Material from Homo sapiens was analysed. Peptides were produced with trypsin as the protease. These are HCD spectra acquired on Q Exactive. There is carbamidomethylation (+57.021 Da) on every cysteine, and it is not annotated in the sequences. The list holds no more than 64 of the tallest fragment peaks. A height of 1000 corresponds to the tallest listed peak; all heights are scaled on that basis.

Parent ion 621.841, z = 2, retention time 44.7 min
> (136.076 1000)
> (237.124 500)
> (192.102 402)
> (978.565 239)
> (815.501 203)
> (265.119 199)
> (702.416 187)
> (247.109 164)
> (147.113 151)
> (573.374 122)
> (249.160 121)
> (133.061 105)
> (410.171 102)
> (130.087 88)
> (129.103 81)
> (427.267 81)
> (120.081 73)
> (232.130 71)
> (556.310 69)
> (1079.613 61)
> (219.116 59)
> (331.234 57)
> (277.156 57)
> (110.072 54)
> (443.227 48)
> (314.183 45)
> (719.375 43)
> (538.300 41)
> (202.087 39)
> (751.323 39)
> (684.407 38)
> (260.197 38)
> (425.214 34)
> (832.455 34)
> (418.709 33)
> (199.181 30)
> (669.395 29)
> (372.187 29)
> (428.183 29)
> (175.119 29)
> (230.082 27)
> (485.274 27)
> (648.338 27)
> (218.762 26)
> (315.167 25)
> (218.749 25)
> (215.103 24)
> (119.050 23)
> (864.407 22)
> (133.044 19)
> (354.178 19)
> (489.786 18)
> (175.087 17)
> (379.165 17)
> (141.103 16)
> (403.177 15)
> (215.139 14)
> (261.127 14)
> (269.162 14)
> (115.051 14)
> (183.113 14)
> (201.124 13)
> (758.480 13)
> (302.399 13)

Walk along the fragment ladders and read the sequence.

Given a precursor m/z of 621.841 and a charge of 2+, the neutral mass equals 1241.667 Da.

y ions read from the C-terminal end; the starting point is water plus a proton (19.018):
y1 147.113: +128.095 = K
y2 260.197: +113.084 = L/I
y3 331.234: +71.037 = A
y ion 573.374: +242.140 = a gap (could be E + L/I, or K + N, in either order)
y ion 702.416: +129.042 = E
y ion 815.501: +113.085 = L/I
y ion 978.565: +163.064 = Y
y ion 1079.613: +101.048 = T
Step from the last y ion to MH+: 163.06 = Y

b series (read from the N-terminus; start 1.007, a proton):
b2 265.119: +264.112 = a gap (could be T + Y, in either order)
b3 428.183: +163.064 = Y

These steps get as far as YTYLE<242.140>ALK, leaving the gaps open. I and L are not distinguished.

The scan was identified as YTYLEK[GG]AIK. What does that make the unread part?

The gap of 242.140 is K[GG], calculated 242.138.
Its calculated mass is 1241.666 Da, and the precursor gives 1241.667.

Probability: 99%
Peak labels: [(129.103, "y1-H2O+"), (130.087, "y1-NH3+"), (136.076, "immonium Y"), (147.113, "y1+"), (237.124, "a2+"), (247.109, "b2-H2O+"), (249.160, "internal YL-CO"), (260.197, "y2+"), (265.119, "b2+"), (277.156, "internal YL"), (314.183, "internal K[GG]A"), (331.234, "y3+"), (354.178, "internal EK[GG]-H2O"), (372.187, "internal EK[GG]"), (410.171, "b3-H2O+"), (425.214, "internal EK[GG]A-H2O"), (427.267, "internal K[GG]AI"), (428.183, "b3+"), (443.227, "internal EK[GG]A"), (485.274, "internal LEK[GG]"), (489.786, "y7++"), (556.310, "internal LEK[GG]A"), (573.374, "y4+"), (648.338, "internal YLEK[GG]"), (684.407, "y5-H2O+"), (702.416, "y5+"), (815.501, "y6+"), (978.565, "y7+"), (1079.613, "y8+")]